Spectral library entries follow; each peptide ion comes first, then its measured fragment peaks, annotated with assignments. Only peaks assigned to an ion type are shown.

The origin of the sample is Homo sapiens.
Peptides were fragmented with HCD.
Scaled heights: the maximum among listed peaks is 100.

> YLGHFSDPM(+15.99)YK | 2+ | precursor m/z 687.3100
110.072=11 imm H
120.081=2 imm F
129.102=6 y1-H2O
130.086=2 y1-NH3
136.076=12 imm Y
147.113=5 y1
167.093=7 int. GH-CO
195.088=14 int. GH
245.096=7 int. PM(+15.99)
249.160=15 a2
277.154=4 b2
285.134=3 int. HF
308.171=1 int. LGH
310.177=13 y2
342.157=5 int. GHF
408.159=2 int. PM(+15.99)Y
443.241=13 a4
455.238=1 int. LGHF
471.235=17 b4
487.194=7 int. HFSD
490.266=47 y4-CH4SO
536.258=2 y4-H2O
549.239=2 y9++
554.265=100 y4
590.310=9 a5
618.307=17 b5
655.313=2 p-CH4SO++
655.811=3 p-CH4SO++ isotope
692.326=3 y6-CH4SO
756.324=12 y6
820.363=56 b7
839.394=9 y7-CH4SO
903.391=19 y7
1033.475=3 y9-CH4SO
1064.453=4 b9
1097.468=6 y9
1227.526=1 b10
Match confidence: almost certain

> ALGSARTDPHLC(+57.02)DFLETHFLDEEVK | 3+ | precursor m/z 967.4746
110.072=9 imm H
120.081=11 imm F
129.103=11 y1-H2O
130.087=7 y1-NH3
147.113=15 y1
157.134=4 a2
235.119=11 int. PH
246.181=7 y2
503.756=10 b10++
504.265=10 y4
697.829=7 b13++
732.372=5 y6
771.362=4 b14++
771.861=6 b14++ isotope
772.395=100 b8
879.440=10 y7
892.417=5 b16++
961.462=5 p-H2O+++
1006.505=5 b10
1016.502=7 y8
1056.498=4 y17-NH3++
1065.006=35 y17++
1117.542=5 y9
1246.588=6 y10
1328.117=5 b23++
1359.672=6 y11
Match confidence: highly likely

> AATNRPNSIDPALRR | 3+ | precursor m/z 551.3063
112.088=2 imm R-NH3
115.087=3 a2
141.103=3 int. PA-CO
143.082=1 b2
157.109=1 y1-H2O
169.098=3 int. PA
175.120=14 y1
212.104=1 int. PN
258.175=2 y4++
282.182=1 int. PAL
298.189=8 y5-NH3++
306.702=100 y5++
427.280=3 y3-NH3
438.284=6 int. PALR
444.305=3 y3
498.317=6 y4-NH3
514.275=4 b5
515.344=3 y4
527.247=3 int. PNSID
569.822=1 y10++
595.370=4 y5-NH3
612.396=6 y5
746.909=1 y13-NH3++
784.404=2 a8
794.393=1 b8-H2O
812.403=2 b8
1022.504=1 b10-H2O
1023.497=2 b10-NH3
1040.515=39 b10
Match confidence: almost certain